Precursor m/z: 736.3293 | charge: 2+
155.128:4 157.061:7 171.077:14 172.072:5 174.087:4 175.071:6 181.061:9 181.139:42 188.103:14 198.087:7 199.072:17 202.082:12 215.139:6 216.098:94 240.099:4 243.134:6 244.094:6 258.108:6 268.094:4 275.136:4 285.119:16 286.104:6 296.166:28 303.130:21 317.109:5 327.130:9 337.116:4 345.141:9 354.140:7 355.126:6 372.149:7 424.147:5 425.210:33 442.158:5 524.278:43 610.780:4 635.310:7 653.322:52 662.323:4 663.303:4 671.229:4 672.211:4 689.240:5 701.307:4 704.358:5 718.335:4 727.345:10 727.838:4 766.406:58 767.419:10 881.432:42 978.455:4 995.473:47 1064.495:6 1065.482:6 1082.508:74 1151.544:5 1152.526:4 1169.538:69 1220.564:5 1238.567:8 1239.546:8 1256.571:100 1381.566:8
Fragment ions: y1 181.139; y2 296.166; y3 425.210; y4 524.278; y5 653.322; y6 766.406; y7 881.432; y8 995.473; y9 1082.508; y10 1169.538; y11 1256.571; b2 216.098; b3 303.130; y5-18 635.310; y8-17 978.455; y9-18 1064.495; y9-17 1065.482; y11-18 1238.567; y11-17 1239.546; b2-18 198.087; b2-17 199.072; b3-18 285.119; b3-17 286.104; b4-18 372.149; b7-17 689.240; a2 188.103; a3 275.136; internal-SS-18 157.061; internal-NS-28 174.087; internal-SS 175.071; internal-NS 202.082; internal-LE-28 215.139; internal-LE 243.134; internal-SND 317.109
Potential peptides:
  TNSSSNDLEVEDR[+6.0201]	0.90
Modified residues: a heavy SILAC label on R13 | Formula: C50[13C]6H92N18O28 | Calculated monoisotopic mass: 1470.6530 Da | Share of listed intensity explained: 83% | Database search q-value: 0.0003 | Residues whose order the peaks leave open: T1-N2

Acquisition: The sample was sourced from Homo sapiens. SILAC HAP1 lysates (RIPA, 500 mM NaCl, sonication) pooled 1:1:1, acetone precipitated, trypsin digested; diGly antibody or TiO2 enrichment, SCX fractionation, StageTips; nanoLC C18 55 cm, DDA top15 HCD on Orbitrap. Sample details: strain: HAP1; material: cells; dose: 5 µM; time: 4 hours; extract: diGly (ubiquitin remnant) peptide enrichment. Proteins were cut into peptides with trypsin. Acquisition details: instrument Q Exactive Plus, fragmentation HCD.